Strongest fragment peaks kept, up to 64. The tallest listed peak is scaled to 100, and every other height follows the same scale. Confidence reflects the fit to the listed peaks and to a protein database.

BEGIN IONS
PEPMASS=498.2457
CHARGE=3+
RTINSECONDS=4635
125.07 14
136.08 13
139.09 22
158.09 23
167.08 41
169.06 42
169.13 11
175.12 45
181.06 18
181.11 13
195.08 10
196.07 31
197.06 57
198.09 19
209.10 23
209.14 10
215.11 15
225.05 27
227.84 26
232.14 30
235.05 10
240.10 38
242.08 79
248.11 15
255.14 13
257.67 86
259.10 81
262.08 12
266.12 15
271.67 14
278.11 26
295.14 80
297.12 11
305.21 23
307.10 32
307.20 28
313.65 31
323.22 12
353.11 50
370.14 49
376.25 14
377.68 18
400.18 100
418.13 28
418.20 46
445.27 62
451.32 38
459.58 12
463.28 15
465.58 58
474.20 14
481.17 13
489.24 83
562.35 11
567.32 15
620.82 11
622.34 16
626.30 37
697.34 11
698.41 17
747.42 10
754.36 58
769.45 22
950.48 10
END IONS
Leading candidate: (tmtpro)-AS(ph)PVGAHAGEGR
Certainty: 99%
Modifications: a TMTpro tag on the N-terminus and phosphorylation on S2
Molecular formula: C53[13C]7H99N18[15N]2O22P
Share of listed intensity explained: 32%
Bonds covered: 9 of 11
Source protein: Max-like protein X (MLX, Q9UH92)
Location: 15-26
Species: Homo sapiens
Measured neutral mass: 1491.715 Da
Order taken from the database: P3-V4, G9-E10
Identified fragments: 158.09 [y1-17], 175.12 [y1], 215.11 [y2-17], 232.14 [y2], 266.12 [int GAH], 305.21 [intact tag], 313.65 [y6^2], 376.25 [b1], 377.68 [y8^2], 418.20 [y4], 445.27 [b2-98], 465.58 [precursor-98^3], 489.24 [y5], 626.30 [y6], 697.34 [y7], 698.41 [b5-98], 754.36 [y8], 769.45 [b6-98], 950.48 [y10]

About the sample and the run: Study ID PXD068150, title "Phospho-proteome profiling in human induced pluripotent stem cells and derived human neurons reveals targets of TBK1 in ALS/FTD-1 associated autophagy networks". The sample analysed here came from Homo sapiens. Sample conditions: method: TMTpro 18-plex, Orbitrap HCD MS2. Protease for the digest: trypsin. Fragmentation = HCD.